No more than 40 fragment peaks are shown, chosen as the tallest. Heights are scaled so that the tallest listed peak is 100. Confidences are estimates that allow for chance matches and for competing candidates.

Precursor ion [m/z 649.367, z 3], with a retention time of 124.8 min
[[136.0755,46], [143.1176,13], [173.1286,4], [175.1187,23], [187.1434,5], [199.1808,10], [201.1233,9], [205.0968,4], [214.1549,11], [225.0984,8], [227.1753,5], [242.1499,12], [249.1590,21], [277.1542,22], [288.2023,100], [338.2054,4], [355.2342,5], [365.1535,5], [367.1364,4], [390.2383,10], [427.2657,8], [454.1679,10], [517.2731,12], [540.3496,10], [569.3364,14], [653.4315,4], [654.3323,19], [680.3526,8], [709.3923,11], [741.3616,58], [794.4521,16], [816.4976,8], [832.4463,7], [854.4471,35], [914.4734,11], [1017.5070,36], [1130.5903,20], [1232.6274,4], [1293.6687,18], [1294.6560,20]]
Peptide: GLKQLIYLYLSHNDIR
Assignment confidence: 99%
Other candidates: none
Cleavages seen: 11 of 15
Protein: Chondroadherin (CHAD, O15335)
Precursor neutral mass: 1945.079 Da
Order not shown by the fragments: G1-Q4, N13-D14
Annotated peaks: y2 at 288.2023, y6 at 741.3616, imm. Y at 136.0755, y8 at 1017.5070, y7 at 854.4471, y1 at 175.1187, internal-IY at 277.1542, internal-IY-CO at 249.1590, y9 at 1130.5903, y5 at 654.3323, y10 at 1293.6687, a2 at 143.1176, y4 at 517.2731, internal-QL at 242.1499, internal-QL-CO at 214.1549, internal-LI-CO at 199.1808, internal-LIY at 390.2383, b5 at 540.3496, internal-SHND at 454.1679, internal-LS at 201.1233, b4 at 427.2657, internal-SH at 225.0984, b7 at 816.4976, internal-LI at 227.1753, internal-QLI at 355.2342, b6 at 653.4315, internal-HND at 367.1364, internal-LS-CO at 173.1286

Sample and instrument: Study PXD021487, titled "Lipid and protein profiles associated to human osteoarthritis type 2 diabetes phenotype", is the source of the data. The sample was taken from Homo sapiens. The digest was prepared with trypsin. Instrument: Q Exactive (fragmentation by HCD).